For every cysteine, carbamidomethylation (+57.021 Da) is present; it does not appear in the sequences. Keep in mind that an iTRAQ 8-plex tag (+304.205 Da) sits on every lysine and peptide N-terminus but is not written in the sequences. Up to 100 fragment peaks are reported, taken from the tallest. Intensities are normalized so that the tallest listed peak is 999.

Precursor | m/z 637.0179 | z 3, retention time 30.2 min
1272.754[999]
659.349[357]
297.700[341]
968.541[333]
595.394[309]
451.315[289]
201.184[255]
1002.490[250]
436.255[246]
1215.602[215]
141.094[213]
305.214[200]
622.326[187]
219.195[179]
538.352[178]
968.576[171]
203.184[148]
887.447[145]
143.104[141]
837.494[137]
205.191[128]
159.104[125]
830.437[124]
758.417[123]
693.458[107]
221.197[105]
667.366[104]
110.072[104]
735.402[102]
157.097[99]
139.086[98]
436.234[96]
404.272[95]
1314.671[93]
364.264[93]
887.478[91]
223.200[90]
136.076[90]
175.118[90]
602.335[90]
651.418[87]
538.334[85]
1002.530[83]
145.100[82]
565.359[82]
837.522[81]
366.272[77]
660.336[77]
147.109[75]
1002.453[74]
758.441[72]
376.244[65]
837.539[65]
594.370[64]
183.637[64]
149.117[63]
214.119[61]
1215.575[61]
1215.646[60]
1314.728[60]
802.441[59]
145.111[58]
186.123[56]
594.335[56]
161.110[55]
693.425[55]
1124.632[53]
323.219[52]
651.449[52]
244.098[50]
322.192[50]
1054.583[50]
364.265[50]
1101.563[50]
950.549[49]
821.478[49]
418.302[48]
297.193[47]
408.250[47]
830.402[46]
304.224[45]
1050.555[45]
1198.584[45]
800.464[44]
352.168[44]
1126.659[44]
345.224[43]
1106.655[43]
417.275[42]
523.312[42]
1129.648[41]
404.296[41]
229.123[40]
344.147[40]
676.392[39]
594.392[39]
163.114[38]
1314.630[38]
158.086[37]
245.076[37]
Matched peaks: imm(Y) (136.076), b1+ (376.244), y1+ (451.315), b2+ (523.312), y2+ (565.359), b4+ (667.366), y3-NH3+ (676.392), y3+ (693.425), b5+ (830.437), b8+ (1101.563), b9-H2O+ (1198.584)
Putative peptide: AFSGYLGTDQNK, probability 0.90
Chemical formula: C71[13C]14H133N21[15N]2O26 | Calculated mass: 1908.0203 Da | Precursor mass error: +6.1 ppm | Backbone bonds with an ion: 8 of 11 | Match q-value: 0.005 | Observed mass: 1908.032 Da | Stretches of unproven order: S3-G4, L6-T8

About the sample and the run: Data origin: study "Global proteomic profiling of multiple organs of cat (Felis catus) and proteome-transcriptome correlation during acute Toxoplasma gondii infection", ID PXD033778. Species sampled: Felis catus. Sample details: time: 7 days post-infection. Cleavage enzyme: trypsin. The measurements were made on TripleTOF 5600.